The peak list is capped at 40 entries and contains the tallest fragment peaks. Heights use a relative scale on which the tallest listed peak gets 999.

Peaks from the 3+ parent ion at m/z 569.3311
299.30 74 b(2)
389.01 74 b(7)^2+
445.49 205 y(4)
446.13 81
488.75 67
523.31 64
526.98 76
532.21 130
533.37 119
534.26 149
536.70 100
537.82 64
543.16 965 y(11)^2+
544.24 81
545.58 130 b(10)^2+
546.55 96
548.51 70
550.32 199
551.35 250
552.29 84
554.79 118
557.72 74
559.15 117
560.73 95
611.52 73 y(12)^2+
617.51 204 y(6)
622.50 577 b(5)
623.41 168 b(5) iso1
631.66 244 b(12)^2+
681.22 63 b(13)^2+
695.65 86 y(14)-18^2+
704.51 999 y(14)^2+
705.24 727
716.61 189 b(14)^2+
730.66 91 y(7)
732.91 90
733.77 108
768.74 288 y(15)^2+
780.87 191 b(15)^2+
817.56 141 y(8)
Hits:
1. [Carbamidomethyl]-IKGEHPGLSIGDVAKK (favoured)

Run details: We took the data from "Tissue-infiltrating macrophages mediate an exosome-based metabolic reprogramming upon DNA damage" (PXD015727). The sample was sourced from Mus musculus. Sample details: run type: fraction series; material: bone marrow-derived macrophage conditioned medium; medium: serum-free medium; time: 24 hours culture; extract: SDS-PAGE gel slices, in-gel trypsin digest. The protease here was trypsin. The measurements were made on LTQ Orbitrap. Fragments were measured at unit resolution, so match them within 0.5 m/z.